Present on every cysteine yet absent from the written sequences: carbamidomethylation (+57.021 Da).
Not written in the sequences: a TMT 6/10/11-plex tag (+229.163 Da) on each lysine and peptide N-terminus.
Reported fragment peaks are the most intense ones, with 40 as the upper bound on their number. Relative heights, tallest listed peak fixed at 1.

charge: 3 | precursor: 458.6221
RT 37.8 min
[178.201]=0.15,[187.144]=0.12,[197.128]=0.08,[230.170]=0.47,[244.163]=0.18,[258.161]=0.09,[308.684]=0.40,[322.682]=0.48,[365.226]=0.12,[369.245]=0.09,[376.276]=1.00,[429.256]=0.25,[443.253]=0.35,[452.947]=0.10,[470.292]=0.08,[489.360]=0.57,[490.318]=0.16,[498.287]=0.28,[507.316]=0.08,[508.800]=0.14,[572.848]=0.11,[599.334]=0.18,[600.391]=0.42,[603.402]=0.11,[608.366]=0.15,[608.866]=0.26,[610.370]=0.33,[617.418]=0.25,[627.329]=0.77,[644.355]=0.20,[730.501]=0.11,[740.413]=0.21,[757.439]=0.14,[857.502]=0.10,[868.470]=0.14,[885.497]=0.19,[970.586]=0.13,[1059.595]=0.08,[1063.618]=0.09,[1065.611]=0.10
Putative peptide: REEIQLK
Match confidence: 99%
Other candidates: none in contention
Modifications: only the fixed ones; Chemical formula: C55[13C]8H110N14[15N]2O17; Theoretical neutral mass: 1372.8444 Da; Precursor mass error: +0.1 ppm; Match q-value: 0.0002; Protein's organism: Mus musculus
Assigned peaks:
[178.201]=0.15 "unknown",[187.144]=0.12 "unknown",[197.128]=0.08 "unknown",[230.170]=0.47 "intact tag",[244.163]=0.18 "unknown",[258.161]=0.09 "b2++",[308.684]=0.40 "unknown",[322.682]=0.48 "b3++",[365.226]=0.12 "unknown",[369.245]=0.09 "unknown",[376.276]=1.00 "y1+",[429.256]=0.25 "unknown",[443.253]=0.35 "b5++",[452.947]=0.10 "prec-NH3+++",[470.292]=0.08 "unknown",[489.360]=0.57 "y2+",[490.318]=0.16 "unknown",[498.287]=0.28 "b2-NH3+",[507.316]=0.08 "unknown",[508.800]=0.14 "unknown",[572.848]=0.11 "unknown",[599.334]=0.18 "unknown",[600.391]=0.42 "y3-NH3+",[603.402]=0.11 "unknown",[608.366]=0.15 "unknown",[608.866]=0.26 "unknown",[610.370]=0.33 "unknown",[617.418]=0.25 "y3+",[627.329]=0.77 "b3-NH3+",[644.355]=0.20 "b3+",[730.501]=0.11 "y4+",[740.413]=0.21 "b4-NH3+",[757.439]=0.14 "b4+",[857.502]=0.10 "a5+",[868.470]=0.14 "b5-NH3+",[885.497]=0.19 "b5+",[970.586]=0.13 "unknown",[1059.595]=0.08 "unknown",[1063.618]=0.09 "unknown",[1065.611]=0.10 "unknown"

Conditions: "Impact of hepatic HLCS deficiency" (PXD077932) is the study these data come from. The sample originates from Mus musculus. Experimental condition: run type: fraction series; material: liver; genotype: Hlcs floxed; time: 24 h fasted; tmt mix: eGFP-injected control and iCre-injected Hlcs liver knockout; fraction: 13. Protease for the digest: trypsin. Mass spectrometer: Orbitrap Fusion Lumos. Fragmentation method: HCD.